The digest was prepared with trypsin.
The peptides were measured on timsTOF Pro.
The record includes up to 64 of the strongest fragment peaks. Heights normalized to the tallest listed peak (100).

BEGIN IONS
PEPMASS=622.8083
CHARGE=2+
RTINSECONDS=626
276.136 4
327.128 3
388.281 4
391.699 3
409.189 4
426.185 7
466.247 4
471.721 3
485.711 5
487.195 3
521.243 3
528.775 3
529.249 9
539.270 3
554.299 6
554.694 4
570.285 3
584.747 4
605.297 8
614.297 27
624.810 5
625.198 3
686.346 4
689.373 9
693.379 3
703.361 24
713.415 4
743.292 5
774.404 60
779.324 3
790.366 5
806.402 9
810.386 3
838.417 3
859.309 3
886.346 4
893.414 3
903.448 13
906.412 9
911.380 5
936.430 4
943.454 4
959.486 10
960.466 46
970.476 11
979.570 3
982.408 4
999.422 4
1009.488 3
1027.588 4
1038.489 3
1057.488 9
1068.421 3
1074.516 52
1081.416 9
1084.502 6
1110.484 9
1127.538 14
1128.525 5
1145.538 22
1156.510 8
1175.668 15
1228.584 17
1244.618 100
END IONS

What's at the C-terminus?
The residue is lysine (K).

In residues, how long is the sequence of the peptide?
It has 12 residues.

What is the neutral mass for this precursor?
Neutral mass = 2 × (m/z − 1.00728) = 1243.602 Da.

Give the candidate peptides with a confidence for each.
VANGEADNDIVK
Probability: 99%
Competing matches: none in contention

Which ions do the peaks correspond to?
471.721 [y9-H2O 2+], 529.249 [y10-NH3 2+], 614.297 [precursor-NH3 2+], 686.346 [y6-NH3], 703.361 [y6], 774.404 [y7], 886.346 [b9], 903.448 [y8], 943.454 [y9-NH3], 960.466 [y9], 982.408 [b10-NH3], 999.422 [b10], 1057.488 [y10-NH3], 1074.516 [y10], 1127.538 [y11-H2O], 1128.525 [y11-NH3], 1145.538 [y11], 1244.618 [precursor]

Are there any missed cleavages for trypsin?
Count: 0.